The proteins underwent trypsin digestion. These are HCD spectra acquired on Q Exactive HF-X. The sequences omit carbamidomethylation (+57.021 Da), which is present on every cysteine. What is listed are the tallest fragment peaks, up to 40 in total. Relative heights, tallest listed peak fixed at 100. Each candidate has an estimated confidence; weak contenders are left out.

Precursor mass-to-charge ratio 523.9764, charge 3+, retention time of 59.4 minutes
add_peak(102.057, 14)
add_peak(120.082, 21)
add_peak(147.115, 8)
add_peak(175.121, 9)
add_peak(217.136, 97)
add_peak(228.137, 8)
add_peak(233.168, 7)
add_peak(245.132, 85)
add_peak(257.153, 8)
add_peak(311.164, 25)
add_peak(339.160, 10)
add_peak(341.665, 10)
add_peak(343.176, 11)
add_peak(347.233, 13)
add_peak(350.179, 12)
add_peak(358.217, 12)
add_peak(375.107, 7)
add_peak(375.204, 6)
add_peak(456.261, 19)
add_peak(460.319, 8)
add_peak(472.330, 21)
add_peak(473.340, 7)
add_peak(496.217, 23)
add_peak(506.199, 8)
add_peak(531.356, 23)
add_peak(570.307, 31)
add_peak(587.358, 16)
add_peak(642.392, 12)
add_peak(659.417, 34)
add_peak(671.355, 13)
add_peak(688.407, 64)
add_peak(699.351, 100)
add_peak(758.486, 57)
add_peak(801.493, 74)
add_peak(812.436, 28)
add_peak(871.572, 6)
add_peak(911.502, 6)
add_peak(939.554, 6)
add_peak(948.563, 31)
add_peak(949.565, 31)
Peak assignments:
ion	m/z
immonium E	102.057
y1	147.115
b6-NH3(2+)	341.665
b3	343.176
y3	347.233
b6(2+)	350.179
b4	456.261
y4	460.319
y5	531.356
b5	570.307
y6-NH3	642.392
y6	659.417
a6	671.355
b6	699.351
y7	758.486
b7	812.436
y8	871.572
b8	911.502
What it could be:
1) RDALNEIVQALTVK 0.99
Mods: none | Calculated mass: 1568.8886 Da | Precursor mass error: +11.9 ppm | Measured neutral mass: 1568.907 Da | Order taken from the database: R1-A3, T12-V13
Probable co-eluting peptide: PFITDILAR (2+, m/z 523.31): y1 175.121, b2 245.132, b3 358.217, y4 472.330, y5 587.358, y6 688.407, y7 801.493, y8 948.563